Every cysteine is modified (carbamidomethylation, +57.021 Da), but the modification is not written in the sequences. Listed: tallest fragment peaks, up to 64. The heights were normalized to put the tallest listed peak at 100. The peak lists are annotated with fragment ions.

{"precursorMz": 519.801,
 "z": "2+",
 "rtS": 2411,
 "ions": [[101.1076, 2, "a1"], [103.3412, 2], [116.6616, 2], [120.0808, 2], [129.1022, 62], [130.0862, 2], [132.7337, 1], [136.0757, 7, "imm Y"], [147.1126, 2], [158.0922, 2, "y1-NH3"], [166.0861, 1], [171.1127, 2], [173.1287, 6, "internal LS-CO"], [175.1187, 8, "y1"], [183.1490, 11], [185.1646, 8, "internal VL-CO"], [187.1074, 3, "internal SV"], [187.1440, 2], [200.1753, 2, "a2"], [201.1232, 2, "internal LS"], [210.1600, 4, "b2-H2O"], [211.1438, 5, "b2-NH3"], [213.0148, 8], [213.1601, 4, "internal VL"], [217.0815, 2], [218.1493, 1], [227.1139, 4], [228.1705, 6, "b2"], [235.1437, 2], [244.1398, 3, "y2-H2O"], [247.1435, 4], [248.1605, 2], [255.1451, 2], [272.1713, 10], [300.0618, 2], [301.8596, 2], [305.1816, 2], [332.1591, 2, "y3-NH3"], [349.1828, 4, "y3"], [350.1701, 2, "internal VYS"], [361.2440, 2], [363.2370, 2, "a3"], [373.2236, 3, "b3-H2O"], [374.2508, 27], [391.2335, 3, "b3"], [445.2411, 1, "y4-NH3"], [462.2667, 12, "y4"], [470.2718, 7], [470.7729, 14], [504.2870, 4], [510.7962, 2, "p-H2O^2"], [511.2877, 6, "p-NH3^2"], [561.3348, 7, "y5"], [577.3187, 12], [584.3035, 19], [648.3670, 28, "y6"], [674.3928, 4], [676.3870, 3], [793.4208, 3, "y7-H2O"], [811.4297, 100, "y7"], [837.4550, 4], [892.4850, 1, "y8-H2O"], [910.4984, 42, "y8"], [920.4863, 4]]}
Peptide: KVYSVLSSR
Reliability: almost certain
Next best: none found
Chemical formula: C46H79N13O14 | Calculated monoisotopic mass: 1037.5869 Da | Intensity explained: 55% | Cleavages seen: 7 of 8 | From protein: carbonic anhydrase (CA2, C0IX24) | Location: 307-315 | Protein's organism: Stylophora pistillata

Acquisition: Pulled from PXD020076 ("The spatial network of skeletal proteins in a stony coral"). Sample: Stylophora pistillata. The proteins underwent trypsin digestion. The instrument used was Q Exactive HF.